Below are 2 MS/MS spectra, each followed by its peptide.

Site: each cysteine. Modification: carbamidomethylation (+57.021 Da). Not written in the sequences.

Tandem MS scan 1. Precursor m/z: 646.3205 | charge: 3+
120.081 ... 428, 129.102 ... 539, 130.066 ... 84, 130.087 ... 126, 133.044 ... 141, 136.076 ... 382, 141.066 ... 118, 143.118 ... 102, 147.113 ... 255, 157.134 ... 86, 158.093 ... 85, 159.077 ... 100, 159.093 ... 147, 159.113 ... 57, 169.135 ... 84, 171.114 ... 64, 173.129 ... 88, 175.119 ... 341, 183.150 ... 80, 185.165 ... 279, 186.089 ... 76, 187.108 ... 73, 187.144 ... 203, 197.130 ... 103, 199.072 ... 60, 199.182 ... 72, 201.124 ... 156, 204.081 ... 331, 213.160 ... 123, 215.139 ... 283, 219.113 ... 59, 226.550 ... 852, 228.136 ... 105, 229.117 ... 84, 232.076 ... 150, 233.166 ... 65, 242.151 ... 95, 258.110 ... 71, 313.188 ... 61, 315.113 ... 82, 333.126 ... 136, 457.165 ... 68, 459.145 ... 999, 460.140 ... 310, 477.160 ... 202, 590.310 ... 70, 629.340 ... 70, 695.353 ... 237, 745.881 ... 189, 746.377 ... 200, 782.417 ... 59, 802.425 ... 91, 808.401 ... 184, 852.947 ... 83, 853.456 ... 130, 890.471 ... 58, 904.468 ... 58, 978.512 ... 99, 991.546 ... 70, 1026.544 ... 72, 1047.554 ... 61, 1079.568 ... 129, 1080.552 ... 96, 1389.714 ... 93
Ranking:
1) CATITPDEARVEEFGLK picked at isotope +1: 90%
Explained peaks:
120.081  Imm-F
129.102  y1-H2O
130.087  y1-NH3
133.044  a1
147.113  y1
159.113  y3++
204.081  a2
232.076  b2
315.113  b3-H2O
333.126  b3
695.353  y12++
745.881  y13++
746.377  y13++ isotope
802.425  y14++
852.947  y15++
853.456  y15++ isotope
1389.714  y12

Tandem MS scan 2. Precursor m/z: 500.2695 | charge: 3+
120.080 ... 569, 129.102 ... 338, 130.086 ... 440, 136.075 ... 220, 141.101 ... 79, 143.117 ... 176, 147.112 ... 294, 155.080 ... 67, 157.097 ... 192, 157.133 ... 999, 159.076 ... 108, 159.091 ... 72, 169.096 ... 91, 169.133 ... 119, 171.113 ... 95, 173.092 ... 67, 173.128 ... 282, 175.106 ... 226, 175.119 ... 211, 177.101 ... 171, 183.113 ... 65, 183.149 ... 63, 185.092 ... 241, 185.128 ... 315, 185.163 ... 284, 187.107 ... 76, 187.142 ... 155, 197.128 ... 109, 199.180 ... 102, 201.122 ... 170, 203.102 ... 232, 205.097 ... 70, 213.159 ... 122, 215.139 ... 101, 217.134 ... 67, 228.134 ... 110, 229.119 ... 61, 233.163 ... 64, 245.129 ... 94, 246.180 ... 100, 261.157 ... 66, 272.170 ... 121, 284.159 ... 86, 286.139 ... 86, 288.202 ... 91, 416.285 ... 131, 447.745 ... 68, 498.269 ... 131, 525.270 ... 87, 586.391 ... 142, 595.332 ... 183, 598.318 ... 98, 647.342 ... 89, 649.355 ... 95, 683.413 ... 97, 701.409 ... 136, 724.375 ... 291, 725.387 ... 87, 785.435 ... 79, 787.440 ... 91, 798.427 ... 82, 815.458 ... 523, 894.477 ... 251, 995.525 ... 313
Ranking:
1) TTTTVTGIEMFR[Methyl]K: 85%
Precursor error: +0.4 ppm
Explained peaks:
120.080  Imm-F
129.102  y1-H2O
130.086  y1-NH3
147.112  y1
175.106  a2
185.092  b2-H2O
203.102  b2
286.139  b3-H2O
447.745  y7++
498.269  y8++
595.332  y4
598.318  y10++
724.375  y5
894.477  y7
995.525  y8

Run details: Proteins recovered from the wall material of a royal tomb were analysed by metaproteomics, without prior assumptions, to identify proteins and their taxonomic origins and so reconstruct the materials used in consecration rituals. One wall sample was prepared with short or long SDS-PAGE migration, with or without cysteine-modifying reagents. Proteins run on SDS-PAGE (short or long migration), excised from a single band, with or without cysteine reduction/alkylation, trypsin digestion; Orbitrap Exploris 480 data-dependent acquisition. Cleaved with trypsin. The experiment used Orbitrap Exploris 480 as its mass spectrometer.